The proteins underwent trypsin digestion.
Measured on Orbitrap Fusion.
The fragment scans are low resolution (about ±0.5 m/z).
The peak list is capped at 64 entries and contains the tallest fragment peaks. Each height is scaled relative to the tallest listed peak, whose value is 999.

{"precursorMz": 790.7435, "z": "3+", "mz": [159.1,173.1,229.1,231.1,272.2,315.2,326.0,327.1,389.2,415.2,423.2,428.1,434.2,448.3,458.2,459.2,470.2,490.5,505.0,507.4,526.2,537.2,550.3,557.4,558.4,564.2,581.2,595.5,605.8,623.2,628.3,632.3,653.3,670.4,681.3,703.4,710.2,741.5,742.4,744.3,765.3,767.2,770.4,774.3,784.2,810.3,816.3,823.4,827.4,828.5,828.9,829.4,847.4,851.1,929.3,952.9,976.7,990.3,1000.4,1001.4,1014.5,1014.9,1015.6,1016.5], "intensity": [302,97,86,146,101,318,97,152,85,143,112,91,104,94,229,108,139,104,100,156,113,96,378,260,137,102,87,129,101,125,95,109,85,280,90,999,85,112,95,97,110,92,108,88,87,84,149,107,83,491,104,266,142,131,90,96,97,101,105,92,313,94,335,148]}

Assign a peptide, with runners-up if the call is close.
{"SINLPESEDEEIWSALVLGLR": "99%"}

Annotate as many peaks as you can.
159.1 imm W, 173.1 a2+ or y3++, 315.2 b3+, 428.1 b4+, 458.2 y4+, 557.4 y5+, 564.2 y10++, 670.4 y6+, 741.5 y7+, 828.5 y8+, 851.1 b15++, 1014.5 y9+

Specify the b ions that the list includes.
b3, b4 and b15.

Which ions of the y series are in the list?
y4, y5, y6, y7, y8, y9 and y10.

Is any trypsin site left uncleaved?
Missed cleavages: none.

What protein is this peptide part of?
Glutamine-dependent NAD(+) synthetase (nadE, Q113T9), residues 279 to 299.